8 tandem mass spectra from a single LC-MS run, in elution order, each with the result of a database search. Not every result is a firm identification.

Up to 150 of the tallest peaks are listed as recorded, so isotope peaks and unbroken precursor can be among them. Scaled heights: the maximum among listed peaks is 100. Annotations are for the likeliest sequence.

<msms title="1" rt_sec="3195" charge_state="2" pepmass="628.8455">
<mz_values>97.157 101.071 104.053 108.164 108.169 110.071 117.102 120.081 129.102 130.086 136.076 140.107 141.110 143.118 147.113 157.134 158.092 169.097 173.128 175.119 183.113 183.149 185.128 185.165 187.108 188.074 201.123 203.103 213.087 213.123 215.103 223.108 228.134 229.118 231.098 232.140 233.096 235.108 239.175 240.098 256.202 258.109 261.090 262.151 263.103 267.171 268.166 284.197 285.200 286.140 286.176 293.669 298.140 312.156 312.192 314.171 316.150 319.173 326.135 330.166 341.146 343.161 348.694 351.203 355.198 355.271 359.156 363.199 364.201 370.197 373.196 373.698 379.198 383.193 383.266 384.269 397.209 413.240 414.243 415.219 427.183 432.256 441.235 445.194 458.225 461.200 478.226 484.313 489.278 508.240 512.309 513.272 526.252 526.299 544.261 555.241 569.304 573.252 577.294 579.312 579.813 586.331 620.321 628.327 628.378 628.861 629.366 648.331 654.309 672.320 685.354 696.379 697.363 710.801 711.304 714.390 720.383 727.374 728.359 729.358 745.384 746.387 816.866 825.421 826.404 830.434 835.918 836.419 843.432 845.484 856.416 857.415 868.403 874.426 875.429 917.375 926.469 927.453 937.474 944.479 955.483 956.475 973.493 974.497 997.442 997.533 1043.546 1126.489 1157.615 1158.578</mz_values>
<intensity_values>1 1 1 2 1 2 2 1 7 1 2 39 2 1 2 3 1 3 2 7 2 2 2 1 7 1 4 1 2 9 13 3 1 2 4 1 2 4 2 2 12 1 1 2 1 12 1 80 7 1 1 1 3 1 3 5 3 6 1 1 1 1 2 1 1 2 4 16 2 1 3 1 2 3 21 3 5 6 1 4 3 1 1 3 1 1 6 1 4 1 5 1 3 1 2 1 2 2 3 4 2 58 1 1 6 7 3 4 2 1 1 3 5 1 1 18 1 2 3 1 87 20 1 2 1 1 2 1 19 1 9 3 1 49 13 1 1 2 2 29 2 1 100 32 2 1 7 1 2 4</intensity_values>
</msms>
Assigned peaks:
973.49  y9
745.38  y7
284.20  b2
874.43  y8
974.50  y9 13C
383.27  b3
746.39  y7 13C
363.20  y3
215.10  internal VD
875.43  y8 13C
256.20  a2
267.17  b2-NH3
856.42  y8-H2O
187.11  internal VD-CO
175.12  y1
285.20  b2 13C
413.24  internal K[Propionyl]VE
478.23  y4
512.31  b4
397.21  internal VEPA
579.31  y10 2+
648.33  y6
201.12  internal VE-CO
728.36  y7-NH3
373.20  y7 2+
169.10  internal PA
577.29  y5
316.15  internal VDT
298.14  internal EPA
857.42  y8-H2O 13C
383.19  internal PAVD
384.27  b3 13C
355.27  a3
1157.62  y10
955.48  y9-H2O
262.15  y2
727.37  y7-H2O
229.12  internal VE
579.81  y10 2+ 13C
364.20  y3 13C
268.17  internal PAV
956.48  y9-NH3
158.09  y1-NH3
461.20  y4-NH3
414.24  internal K[Propionyl]VE 13C
373.70  y7 2+ 13C
484.31  a4
729.36  y7-NH3 13C
286.14  internal AVD
Rank 1: VK[Propionyl]VEPAVDTSR - fairly confident, 90%
Modified residues: propionylation on K2
Precursor mass error: -0.6 ppm
Explained intensity: 61%
Bond coverage: 10 of 10
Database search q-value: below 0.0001
Organism: Homo sapiens
Neutral mass: 1255.676 Da
Residues the ladder does not order: none

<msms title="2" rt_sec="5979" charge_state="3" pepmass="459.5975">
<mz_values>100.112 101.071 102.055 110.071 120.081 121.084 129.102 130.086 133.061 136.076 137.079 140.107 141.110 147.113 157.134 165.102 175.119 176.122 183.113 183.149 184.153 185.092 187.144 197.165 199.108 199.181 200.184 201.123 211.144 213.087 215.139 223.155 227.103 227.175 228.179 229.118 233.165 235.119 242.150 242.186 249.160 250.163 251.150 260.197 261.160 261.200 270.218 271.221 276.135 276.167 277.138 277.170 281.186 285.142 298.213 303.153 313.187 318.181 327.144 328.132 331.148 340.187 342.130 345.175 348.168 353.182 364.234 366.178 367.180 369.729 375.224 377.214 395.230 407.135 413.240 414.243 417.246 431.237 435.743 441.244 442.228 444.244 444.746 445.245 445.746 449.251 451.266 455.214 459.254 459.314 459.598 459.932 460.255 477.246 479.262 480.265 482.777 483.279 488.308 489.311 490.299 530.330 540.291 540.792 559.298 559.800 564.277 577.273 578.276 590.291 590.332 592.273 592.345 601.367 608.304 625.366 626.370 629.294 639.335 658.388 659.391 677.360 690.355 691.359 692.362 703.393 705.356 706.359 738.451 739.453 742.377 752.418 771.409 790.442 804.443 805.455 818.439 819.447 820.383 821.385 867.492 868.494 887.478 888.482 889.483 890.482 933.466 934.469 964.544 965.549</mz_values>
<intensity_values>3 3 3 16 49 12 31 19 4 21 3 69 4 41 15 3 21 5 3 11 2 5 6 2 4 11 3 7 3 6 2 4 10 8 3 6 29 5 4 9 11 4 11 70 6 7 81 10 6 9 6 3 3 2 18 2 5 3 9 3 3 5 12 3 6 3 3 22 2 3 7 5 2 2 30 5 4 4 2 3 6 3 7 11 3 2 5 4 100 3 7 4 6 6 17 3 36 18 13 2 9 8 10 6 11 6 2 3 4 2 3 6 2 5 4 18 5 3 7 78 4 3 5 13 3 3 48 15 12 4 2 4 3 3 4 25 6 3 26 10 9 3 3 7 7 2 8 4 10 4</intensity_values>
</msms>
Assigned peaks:
270.22  a2
260.20  y2
705.36  internal PELHLD
147.11  y1
482.78  y8 2+
129.10  y1-H2O
413.24  b3
366.18  internal HLD
130.09  y1-NH3
298.21  b2
483.28  y8 2+ 13C
625.37  y5
479.26  internal LHLD
110.07  imm(H)
706.36  internal PELHLD 13C
157.13  a1
488.31  y4
738.45  y6
342.13  internal DPE
559.30  b9 2+
445.25  b7 2+
540.29  y9 2+
271.22  a2 13C
964.54  y8
242.19  y2-H2O
867.49  y7
889.48  b7
639.34  b5
375.22  y3
261.20  y2 13C
459.60  parent 3+
559.80  b9 2+ 13C
477.25  internal PELH
540.79  y9 2+ 13C
340.19  internal PEL
313.19  y5 2+
414.24  b3 13C
626.37  y5 13C
752.42  b6
459.93  parent 3+ 13C
965.55  y8 13C
739.45  y6 13C
455.21  internal LDPE
102.06  imm(E)
590.33  internal PELHL
281.19  b2-NH3
445.75  b7 2+ 13C
868.49  y7 13C
480.27  internal LHLD 13C
369.73  y6 2+
364.23  internal LHL
489.31  y4 13C
367.18  internal HLD 13C
890.48  b7 13C
395.23  b3-H2O
Rank 1: K[Propionyl]LDPELHLDIK - tentative, 55% or [Propionyl]-KLDPELHLDIK - doubtful, 25%
Neutral mass: 1375.771 Da

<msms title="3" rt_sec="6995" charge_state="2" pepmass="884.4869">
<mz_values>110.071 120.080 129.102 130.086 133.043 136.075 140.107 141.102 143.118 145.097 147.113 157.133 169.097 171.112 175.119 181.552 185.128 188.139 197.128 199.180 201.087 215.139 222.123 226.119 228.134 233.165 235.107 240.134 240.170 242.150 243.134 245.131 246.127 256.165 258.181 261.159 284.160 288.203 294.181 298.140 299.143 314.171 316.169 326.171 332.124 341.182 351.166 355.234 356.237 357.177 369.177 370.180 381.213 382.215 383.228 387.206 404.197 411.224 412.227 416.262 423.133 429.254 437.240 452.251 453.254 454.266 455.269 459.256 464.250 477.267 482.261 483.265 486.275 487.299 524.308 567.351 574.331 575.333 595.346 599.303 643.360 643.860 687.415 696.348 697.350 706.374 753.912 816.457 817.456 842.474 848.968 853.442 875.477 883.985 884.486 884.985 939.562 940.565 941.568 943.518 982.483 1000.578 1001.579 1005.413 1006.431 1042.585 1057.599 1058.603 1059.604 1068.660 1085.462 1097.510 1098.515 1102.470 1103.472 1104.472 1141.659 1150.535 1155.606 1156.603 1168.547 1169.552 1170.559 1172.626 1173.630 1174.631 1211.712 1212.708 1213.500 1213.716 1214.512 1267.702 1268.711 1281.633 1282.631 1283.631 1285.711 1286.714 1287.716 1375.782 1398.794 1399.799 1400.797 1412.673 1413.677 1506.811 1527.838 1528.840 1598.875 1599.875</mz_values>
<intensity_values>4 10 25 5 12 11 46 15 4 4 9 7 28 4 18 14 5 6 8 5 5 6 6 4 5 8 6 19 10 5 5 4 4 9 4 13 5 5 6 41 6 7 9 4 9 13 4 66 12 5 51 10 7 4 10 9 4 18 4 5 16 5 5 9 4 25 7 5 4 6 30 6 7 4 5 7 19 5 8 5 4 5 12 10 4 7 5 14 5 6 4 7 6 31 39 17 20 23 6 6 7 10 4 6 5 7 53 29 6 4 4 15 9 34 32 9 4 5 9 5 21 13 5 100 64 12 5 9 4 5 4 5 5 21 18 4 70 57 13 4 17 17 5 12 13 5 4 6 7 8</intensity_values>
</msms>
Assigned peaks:
369.18  b4
298.14  internal PAE
884.49  parent 2+
482.26  b5
169.10  b2
454.27  a5
574.33  y5
240.13  b3
175.12  y1
411.22  internal PAEI
884.99  parent 2+ 13C
141.10  a2
816.46  y7
341.18  a4
687.42  y6
370.18  b4 13C
1155.61  y10-H2O
595.35  b6
1599.88  y14
314.17  internal AEI
567.35  a6
455.27  a5 13C
1528.84  y13
483.27  b5 13C
875.48  parent-H2O 2+
299.14  internal PAE 13C
222.12  b3-H2O
524.31  internal PAEIL
575.33  y5 13C
288.20  y2
817.46  y7 13C
416.26  y3
1156.60  y10-H2O 13C
643.86  y11 2+
848.97  y15 2+
412.23  internal PAEI 13C
487.30  y4
464.25  b5-H2O
351.17  b4-H2O
Rank 1: APAEILNGK[Carboxymethyl]EISAQIR - leaning, 70%
Neutral mass: 1766.959 Da

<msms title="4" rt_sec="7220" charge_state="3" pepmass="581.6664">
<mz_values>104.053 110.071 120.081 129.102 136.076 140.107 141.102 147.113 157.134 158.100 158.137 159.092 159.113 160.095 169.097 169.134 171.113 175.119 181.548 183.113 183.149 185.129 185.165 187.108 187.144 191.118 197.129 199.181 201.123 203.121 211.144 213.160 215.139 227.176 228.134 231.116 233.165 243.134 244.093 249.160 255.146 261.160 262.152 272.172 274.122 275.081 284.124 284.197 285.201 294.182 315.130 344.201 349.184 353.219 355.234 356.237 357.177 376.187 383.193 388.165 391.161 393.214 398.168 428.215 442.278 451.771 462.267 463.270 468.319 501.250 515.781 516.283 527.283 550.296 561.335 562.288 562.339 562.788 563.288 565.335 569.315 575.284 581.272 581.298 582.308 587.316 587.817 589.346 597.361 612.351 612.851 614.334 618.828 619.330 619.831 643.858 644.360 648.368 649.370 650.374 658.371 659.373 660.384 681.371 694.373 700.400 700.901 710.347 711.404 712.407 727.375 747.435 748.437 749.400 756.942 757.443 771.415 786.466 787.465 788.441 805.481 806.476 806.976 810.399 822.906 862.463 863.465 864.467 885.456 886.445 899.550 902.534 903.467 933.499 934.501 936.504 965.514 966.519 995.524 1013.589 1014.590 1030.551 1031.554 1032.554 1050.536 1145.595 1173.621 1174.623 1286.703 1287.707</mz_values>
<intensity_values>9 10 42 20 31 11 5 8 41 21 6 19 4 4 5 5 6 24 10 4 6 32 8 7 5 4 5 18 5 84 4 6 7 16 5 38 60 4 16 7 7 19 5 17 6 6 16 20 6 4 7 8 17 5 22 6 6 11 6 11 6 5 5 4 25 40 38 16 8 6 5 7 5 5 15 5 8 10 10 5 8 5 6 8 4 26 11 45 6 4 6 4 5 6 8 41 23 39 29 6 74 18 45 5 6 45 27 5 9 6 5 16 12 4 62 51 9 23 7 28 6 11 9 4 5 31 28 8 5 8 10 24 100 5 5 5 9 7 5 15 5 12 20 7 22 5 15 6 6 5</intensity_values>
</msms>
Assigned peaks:
203.12  a2
658.37  y5
756.94  y12 2+
757.44  y12 2+ 13C
700.40  y11 2+
643.86  y10 2+
231.12  b2
700.90  y11 2+ 13C
587.32  y9 2+
175.12  y1
644.36  y10 2+ 13C
786.47  y6
659.37  y5 13C
1173.62  y9
1013.59  y8
587.82  y9 2+ 13C
388.17  internal LC[Carbamidomethyl]N
806.48  y13 2+
899.55  y7
806.98  y13 2+ 13C
104.05  imm(M)
344.20  b3
787.47  y6 13C
1286.70  y10
1174.62  y9 13C
501.25  internal LLC[Carbamidomethyl]N
1014.59  y8 13C
353.22  internal PAK[Propionyl]
1287.71  y10 13C
Rank 1: MVILLC[Carbamidomethyl]NLKPAK[Propionyl]MR - leaning, 80%
Neutral mass: 1741.977 Da

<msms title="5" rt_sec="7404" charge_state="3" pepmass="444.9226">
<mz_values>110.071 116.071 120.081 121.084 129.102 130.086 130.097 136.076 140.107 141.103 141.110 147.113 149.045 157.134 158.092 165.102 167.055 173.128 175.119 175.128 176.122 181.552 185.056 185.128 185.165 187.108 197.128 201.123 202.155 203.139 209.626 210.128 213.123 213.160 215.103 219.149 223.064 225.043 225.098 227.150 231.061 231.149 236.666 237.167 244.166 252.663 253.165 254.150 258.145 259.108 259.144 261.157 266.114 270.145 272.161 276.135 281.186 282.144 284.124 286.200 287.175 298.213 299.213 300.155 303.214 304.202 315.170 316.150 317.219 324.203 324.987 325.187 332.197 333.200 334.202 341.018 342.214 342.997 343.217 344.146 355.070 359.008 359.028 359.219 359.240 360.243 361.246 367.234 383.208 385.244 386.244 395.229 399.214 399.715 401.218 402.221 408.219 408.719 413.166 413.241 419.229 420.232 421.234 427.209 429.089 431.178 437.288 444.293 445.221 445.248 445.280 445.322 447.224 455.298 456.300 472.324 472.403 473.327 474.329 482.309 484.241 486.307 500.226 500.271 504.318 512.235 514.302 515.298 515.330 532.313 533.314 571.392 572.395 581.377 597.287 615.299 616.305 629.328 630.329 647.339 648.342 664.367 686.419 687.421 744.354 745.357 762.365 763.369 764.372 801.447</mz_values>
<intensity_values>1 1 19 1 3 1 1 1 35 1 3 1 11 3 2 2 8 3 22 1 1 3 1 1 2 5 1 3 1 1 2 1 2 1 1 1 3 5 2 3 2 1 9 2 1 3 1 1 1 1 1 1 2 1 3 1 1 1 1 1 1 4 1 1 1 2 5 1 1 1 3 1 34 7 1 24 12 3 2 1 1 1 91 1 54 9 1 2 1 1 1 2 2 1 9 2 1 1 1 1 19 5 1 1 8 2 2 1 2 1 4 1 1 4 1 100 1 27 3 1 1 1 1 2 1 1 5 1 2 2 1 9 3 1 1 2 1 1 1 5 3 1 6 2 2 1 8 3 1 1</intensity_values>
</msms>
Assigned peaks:
472.32  y3
359.24  y2
332.20  b2
473.33  y3 13C
175.12  y1
120.08  imm(F)
419.23  b3
342.21  y2-NH3
571.39  y4
236.67  y3 2+
401.22  b3-H2O
360.24  y2 13C
762.37  b6
333.20  b2 13C
686.42  y5
514.30  b4-H2O
647.34  b5
187.11  internal DV-CO
420.23  b3 13C
315.17  b2-NH3
298.21  internal IK[Propionyl]
455.30  y3-NH3
474.33  y3 13C2
763.37  b6 13C
173.13  internal SL-CO
572.40  y4 13C
648.34  b5 13C
201.12  internal SL
272.16  internal K[Propionyl]S
744.35  b6-H2O
532.31  b4
237.17  y3 2+ 13C
185.17  internal VI-CO
431.18  internal SLDD
687.42  y5 13C
367.23  internal K[Propionyl]SL-H2O
231.06  internal DD
304.20  a2
343.22  y2-NH3 13C
500.27  internal K[Propionyl]SLD
402.22  b3-H2O 13C
158.09  y1-NH3
385.24  internal K[Propionyl]SL
629.33  b5-H2O
254.15  internal K[Propionyl]S-H2O
745.36  b6-H2O 13C
121.08  imm(F) 13C
176.12  y1 13C
286.20  y4 2+
299.21  internal IK[Propionyl] 13C
316.15  internal SLD
244.17  internal K[Propionyl]S-CO
215.10  internal DV
504.32  a4
456.30  y3-NH3 13C
344.15  internal LDD
361.25  y2 13C2
801.45  y6
386.24  internal K[Propionyl]SL 13C
213.16  internal VI
258.15  b4-NH3 2+
533.31  b4 13C
764.37  b6 13C2
334.20  b2 13C2
630.33  b5-H2O 13C
421.23  b3 13C2
Rank 1: FK[Propionyl]SLDDVIK[Propionyl]R - fairly confident, 90%
Modified residues: propionylation on K2 and propionylation on K9
Precursor mass error: +0.8 ppm
Explained intensity: 61%
Bond coverage: 8 of 9
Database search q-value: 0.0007
Organism: Homo sapiens
Neutral mass: 1331.746 Da
Residues the ladder does not order: F1-K2

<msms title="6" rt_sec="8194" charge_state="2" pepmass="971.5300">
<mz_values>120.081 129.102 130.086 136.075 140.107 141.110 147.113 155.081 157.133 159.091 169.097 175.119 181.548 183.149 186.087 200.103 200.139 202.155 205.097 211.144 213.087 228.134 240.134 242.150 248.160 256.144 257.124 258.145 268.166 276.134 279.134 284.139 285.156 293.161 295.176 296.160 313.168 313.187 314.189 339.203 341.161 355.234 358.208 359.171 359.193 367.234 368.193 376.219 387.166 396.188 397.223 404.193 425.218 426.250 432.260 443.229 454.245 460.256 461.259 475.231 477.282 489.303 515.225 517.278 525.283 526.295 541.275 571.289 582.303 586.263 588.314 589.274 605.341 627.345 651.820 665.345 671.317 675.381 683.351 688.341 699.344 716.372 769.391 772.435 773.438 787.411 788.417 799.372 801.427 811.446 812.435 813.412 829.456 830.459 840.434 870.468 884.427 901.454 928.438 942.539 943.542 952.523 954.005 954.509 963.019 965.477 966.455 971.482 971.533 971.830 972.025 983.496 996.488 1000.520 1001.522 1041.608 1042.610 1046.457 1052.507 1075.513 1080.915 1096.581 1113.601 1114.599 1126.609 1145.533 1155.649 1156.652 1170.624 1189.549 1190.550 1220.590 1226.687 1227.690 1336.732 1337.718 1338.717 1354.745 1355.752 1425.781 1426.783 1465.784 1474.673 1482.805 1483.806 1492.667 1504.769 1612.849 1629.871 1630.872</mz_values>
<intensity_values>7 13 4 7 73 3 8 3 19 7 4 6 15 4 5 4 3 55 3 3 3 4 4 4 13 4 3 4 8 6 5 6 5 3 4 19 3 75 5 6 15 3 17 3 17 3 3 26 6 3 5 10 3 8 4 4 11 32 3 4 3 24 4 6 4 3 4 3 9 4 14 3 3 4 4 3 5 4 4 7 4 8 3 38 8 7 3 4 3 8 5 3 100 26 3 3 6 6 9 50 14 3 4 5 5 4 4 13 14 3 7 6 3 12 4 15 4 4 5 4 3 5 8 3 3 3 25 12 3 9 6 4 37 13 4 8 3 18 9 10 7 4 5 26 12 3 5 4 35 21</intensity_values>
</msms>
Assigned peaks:
829.46  y7
313.19  b2
942.54  y8
772.44  y6
1226.69  y11
1629.87  y15
460.26  b3
1482.81  y14
376.22  y3
830.46  y7 13C
1155.65  y10
489.30  y4
1630.87  y15 13C
296.16  b2-NH3
157.13  a1
1354.75  y12
358.21  y3-H2O
359.19  y3-NH3
1041.61  y9
341.16  internal GPW
943.54  y8 13C
971.53  parent 2+
588.31  b5
1227.69  y11 13C
248.16  y2
129.10  y1-H2O
1000.52  b9
1483.81  y14 13C
1156.65  y10 13C
454.25  internal IGPW
1425.78  y13
404.19  internal QFGA
1355.75  y12 13C
147.11  y1
1337.72  y12-NH3
811.45  y7-H2O
268.17  internal IGP
773.44  y6 13C
1113.60  b10
716.37  b6
120.08  imm(F)
787.41  b7
1426.78  y13 13C
159.09  imm(W)
901.45  b8
284.14  internal PW
517.28  b4
983.50  b9-NH3
884.43  b8-NH3
276.13  internal QF
397.22  internal PWI
186.09  internal AN
812.44  y7-NH3
1096.58  b10-NH3
285.16  internal ANV
314.19  b2 13C
963.02  parent-NH3 2+
432.26  a3
525.28  internal PWIQ
1001.52  b9 13C
1042.61  y9 13C
256.14  internal PW-CO
1612.85  y15-NH3
675.38  y5
242.15  internal IQ
130.09  y1-NH3
699.34  b6-NH3
1336.73  y12-H2O
295.18  b2-H2O
443.23  b3-NH3
200.10  internal AQ
1465.78  y14-NH3
367.23  internal VIGP
257.12  internal GAQ
205.10  internal FG
788.42  b7 13C
571.29  b5-NH3
870.47  y16-H2O 2+
1114.60  b10 13C
155.08  internal GP
1170.62  b11
461.26  b3 13C
1338.72  y12-NH3 13C
769.39  b7-H2O
Rank 1: K[Propionyl]QFGAQANVIGPWIQTK - fairly confident, 90%
Modified residues: propionylation on K1
Precursor mass error: -0.9 ppm
Explained intensity: 71%
Bond coverage: 15 of 16
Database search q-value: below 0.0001
Organism: Homo sapiens
Neutral mass: 1941.045 Da
Residues the ladder does not order: K1-Q2

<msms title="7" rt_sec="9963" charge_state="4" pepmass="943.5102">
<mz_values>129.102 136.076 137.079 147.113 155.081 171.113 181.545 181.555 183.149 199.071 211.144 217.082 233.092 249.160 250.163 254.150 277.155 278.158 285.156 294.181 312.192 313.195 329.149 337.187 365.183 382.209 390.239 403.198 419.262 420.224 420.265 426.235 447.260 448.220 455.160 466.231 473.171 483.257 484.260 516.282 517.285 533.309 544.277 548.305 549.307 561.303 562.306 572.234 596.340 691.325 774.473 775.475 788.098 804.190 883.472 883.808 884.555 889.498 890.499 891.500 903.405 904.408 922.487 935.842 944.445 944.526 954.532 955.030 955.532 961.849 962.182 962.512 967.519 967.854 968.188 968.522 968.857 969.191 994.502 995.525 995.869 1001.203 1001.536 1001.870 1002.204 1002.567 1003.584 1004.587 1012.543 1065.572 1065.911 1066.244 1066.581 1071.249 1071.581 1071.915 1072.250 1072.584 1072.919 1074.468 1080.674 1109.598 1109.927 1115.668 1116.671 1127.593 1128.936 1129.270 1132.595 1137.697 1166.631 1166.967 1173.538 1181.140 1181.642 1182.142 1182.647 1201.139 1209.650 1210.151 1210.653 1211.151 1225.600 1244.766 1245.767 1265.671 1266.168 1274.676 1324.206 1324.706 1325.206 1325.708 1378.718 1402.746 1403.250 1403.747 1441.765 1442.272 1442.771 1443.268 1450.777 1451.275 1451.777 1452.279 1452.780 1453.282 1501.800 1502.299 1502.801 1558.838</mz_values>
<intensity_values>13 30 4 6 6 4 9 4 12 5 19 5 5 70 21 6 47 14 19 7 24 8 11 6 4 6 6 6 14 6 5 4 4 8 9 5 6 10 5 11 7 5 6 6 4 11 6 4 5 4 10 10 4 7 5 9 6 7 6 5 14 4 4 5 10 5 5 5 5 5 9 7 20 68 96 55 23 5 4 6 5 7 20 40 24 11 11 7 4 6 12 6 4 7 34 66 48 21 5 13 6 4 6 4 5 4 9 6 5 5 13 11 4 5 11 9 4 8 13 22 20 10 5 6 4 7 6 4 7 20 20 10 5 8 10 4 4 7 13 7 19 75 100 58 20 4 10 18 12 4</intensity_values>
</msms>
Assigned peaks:
136.08  imm(Y)
129.10  y1-H2O
1201.14  y24 2+
884.56  y9
1080.67  y11
147.11  y1
1137.70  y12
1127.59  y23 2+
137.08  imm(Y) 13C
Rank 1: HNFTPLARIVGYFVSGC[Carbamidomethyl]DPSIMGIGPVPAISGALKK via the M+1 peak - tentative, 40%
Neutral mass: 3770.012 Da (M+1 peak)

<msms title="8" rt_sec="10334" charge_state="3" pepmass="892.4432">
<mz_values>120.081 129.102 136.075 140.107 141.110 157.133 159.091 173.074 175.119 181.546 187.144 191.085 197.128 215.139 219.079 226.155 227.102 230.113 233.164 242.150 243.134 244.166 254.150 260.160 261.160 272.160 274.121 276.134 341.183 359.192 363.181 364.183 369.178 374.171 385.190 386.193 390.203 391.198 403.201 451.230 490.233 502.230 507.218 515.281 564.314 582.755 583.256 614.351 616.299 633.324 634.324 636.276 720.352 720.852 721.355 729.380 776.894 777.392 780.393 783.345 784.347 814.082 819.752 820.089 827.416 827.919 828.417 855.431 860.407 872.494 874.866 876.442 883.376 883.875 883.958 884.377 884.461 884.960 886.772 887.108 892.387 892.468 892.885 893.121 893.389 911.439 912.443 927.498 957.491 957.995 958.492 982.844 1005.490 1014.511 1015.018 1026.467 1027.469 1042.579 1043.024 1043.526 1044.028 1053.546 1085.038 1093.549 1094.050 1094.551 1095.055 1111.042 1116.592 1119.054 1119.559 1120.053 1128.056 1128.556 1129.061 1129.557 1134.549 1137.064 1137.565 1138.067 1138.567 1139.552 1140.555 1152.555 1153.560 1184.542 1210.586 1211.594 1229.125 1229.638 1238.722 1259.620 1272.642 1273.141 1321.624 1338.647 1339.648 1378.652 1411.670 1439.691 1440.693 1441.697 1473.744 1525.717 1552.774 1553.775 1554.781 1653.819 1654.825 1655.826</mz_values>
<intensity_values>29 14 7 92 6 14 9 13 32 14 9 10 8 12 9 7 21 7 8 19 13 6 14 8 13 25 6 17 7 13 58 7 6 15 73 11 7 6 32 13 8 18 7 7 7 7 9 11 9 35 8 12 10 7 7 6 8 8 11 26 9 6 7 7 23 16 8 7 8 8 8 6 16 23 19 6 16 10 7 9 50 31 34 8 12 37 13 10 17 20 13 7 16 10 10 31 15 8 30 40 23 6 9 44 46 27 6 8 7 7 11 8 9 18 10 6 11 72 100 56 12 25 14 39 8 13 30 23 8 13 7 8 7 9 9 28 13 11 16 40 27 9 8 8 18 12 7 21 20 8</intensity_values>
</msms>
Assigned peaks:
1137.57  y21 2+ 13C
385.19  b3-H2O
1137.06  y21 2+
363.18  y3
1138.07  y21 2+ 13C2
1094.05  y20 2+ 13C
1093.55  y20 2+
1439.69  y13
1043.53  y19 2+ 13C
911.44  y8
175.12  y1
403.20  b3
1026.47  y9
1043.02  y19 2+
1210.59  y11
120.08  imm(F)
1338.65  y12
1440.69  y13 13C
1094.55  y20 2+ 13C2
783.35  y7
1139.55  y10
272.16  internal SK[Propionyl]
1211.59  y11 13C
827.42  y15 2+
1044.03  y19 2+ 13C2
1653.82  y15
958.00  y17 2+ 13C
1654.83  y15 13C
883.96  y16 2+
1552.77  y14
1128.56  y21-NH3 2+
957.49  y17 2+
827.92  y15 2+ 13C
884.46  y16 2+ 13C
1027.47  y9 13C
1140.56  y10 13C
254.15  internal SK[Propionyl]-H2O
958.49  y17 2+ 13C2
1339.65  y12 13C
261.16  internal FL
359.19  internal SK[Propionyl]S
912.44  y8 13C
636.28  y6
1553.78  y14 13C
1138.57  y21 2+ 13C3
215.14  internal LT
386.19  b3-H2O 13C
191.09  a2
1014.51  y18 2+
720.35  y13 2+
1015.02  y18 2+ 13C
1129.06  y21-NH3 2+ 13C
884.96  y16 2+ 13C2
1321.62  y12-NH3
1128.06  y21-H2O 2+
187.14  internal LT-CO
784.35  y7 13C
1273.14  y23 2+ 13C
1441.70  y13 13C2
219.08  b2
1085.04  y20-NH3 2+
887.11  parent-NH3 3+ 13C
828.42  y15 2+ 13C2
233.16  internal FL-CO
777.39  y14 2+ 13C
1655.83  y15 13C2
776.89  y14 2+
197.13  internal LT-H2O
490.23  b4
1229.13  y22 2+
819.75  y22 3+
820.09  y22 3+ 13C
1554.78  y14 13C2
341.18  internal SK[Propionyl]S-H2O
886.77  parent-NH3 3+
1272.64  y23 2+
230.11  internal TQ
720.85  y13 2+ 13C
721.36  y13 2+ 13C2
364.18  y3 13C
391.20  internal DKF
1129.56  y21-NH3 2+ 13C2
244.17  internal SK[Propionyl]-CO
1095.06  y20 2+ 13C3
Rank 1: MSK[Propionyl]STGNFLTLTQAIDKFSADGMR - fairly confident, 90%
Modified residues: propionylation on K3
Precursor mass error: -0.6 ppm
Explained intensity: 64%
Bond coverage: 20 of 23
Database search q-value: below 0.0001
Organism: Homo sapiens
Neutral mass: 2674.308 Da
Residues the ladder does not order: S19-D21, G22-M23

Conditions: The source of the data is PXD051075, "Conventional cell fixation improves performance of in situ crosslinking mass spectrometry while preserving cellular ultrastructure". Organisms in this study: Escherichia coli and Homo sapiens. Live, formaldehyde-fixed or fixed+permeabilized A549 cells labeled with 1 mM NHS ester for 30 min, Tris-quenched, formaldehyde reversed by boiling, SP3 cleanup, trypsin digest, C18 ZipTip; nanoLC C18 50 cm, Orbitrap Eclipse DDA stepped HCD. Sample conditions: strain: A549; material: cells; treatment: no fixation; dose: 1 mM labeling reagent; time: 30 min labeling; medium: Ham's F-12K with 10% FBS. The digestion used trypsin. Spectra were acquired by HCD fragmentation; the instrument was Orbitrap Eclipse.